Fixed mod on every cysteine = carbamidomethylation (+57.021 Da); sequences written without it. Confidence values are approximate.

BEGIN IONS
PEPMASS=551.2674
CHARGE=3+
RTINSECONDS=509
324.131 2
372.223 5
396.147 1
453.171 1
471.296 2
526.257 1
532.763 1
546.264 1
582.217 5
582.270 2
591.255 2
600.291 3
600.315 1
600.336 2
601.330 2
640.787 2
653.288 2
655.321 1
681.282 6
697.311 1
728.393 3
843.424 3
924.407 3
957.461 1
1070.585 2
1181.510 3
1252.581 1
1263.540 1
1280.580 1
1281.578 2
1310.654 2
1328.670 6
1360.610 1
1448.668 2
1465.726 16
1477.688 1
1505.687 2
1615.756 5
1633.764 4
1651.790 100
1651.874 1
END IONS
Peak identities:
mz,ion
324.131,b3
372.223,y4
453.171,b4
471.296,y5
582.217,b5
591.255,b10++
600.315,y11++
600.336,y6
640.787,b11++
653.288,a6
681.282,b6
728.393,y7
843.424,y8
924.407,b8
1070.585,y10
1181.510,b10
1252.581,a11
1263.540,b11-NH3
1280.580,b11
1310.654,y12-H2O
1328.670,y12
1360.610,b12-NH3
1448.668,b13
1465.726,y13
1477.688,a14
1505.687,b14
1651.790,precursor
Peptide matches:
1. GEHEEVKDQEVPAGK [99%]
Chemical formula: C69H110N20O27
Precursor error: -2.8 ppm
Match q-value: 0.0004
Observed mass: 1650.780 Da
Order not fixed by the main ion series: G1-E2, P12-A13

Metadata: Sample conditions: organism: Oncorhynchus mykiss. The protease used was trypsin. Analysis was carried out on timsTOF Pro.